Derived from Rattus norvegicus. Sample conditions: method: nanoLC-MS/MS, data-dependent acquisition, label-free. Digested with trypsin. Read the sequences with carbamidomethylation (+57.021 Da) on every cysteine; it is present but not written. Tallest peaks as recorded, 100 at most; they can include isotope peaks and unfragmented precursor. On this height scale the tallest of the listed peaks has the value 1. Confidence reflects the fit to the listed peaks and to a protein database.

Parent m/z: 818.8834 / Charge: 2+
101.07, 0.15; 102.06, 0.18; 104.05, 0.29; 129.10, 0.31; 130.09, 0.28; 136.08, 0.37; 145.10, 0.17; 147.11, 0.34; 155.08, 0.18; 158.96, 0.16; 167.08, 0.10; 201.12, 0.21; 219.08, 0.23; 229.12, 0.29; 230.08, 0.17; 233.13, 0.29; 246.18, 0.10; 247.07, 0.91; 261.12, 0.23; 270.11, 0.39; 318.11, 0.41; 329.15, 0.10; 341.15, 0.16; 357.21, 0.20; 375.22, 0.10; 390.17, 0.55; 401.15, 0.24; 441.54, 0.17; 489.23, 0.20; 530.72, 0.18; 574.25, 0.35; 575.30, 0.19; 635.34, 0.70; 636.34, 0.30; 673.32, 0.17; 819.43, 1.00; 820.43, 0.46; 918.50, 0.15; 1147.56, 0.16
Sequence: MDATANDVPSPYEVK, probability 98%
Mods: none
Calculated monoisotopic mass: 1635.7450 Da
Precursor error: +4.4 ppm
Matched intensity: 70%
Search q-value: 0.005
Source protein: Protein disulfide-isomerase A3 (Pdia3, P11598)
Position in protein: 434-448
Taxon: Rattus norvegicus
Observed mass: 1635.752 Da
Order not shown by the fragments: M1-D2, T4-A5, N6-D7, V8-S10, P11-Y12
Peak annotations: 147.11: y1, 246.18: y2, 375.22: y3, 635.34: y5, 918.50: y8, 1147.56: y10, 247.07: b2, 318.11: b3, 129.10: y1-H2O, 130.09: y1-NH3, 357.21: y3-H2O, 401.15: b4-H2O, 219.08: a2, 201.12: internal EV-CO, 229.12: internal EV, 230.08: internal ND, 233.13: internal PY-CO, 261.12: internal PY, 329.15: internal NDV, 390.17: internal PYE, 489.23: internal PYEV, 574.25: internal PSPYE, 673.32: internal PSPYEV, 102.06: imm E, 104.05: imm M, 136.08: imm Y, 636.34: y5 M+1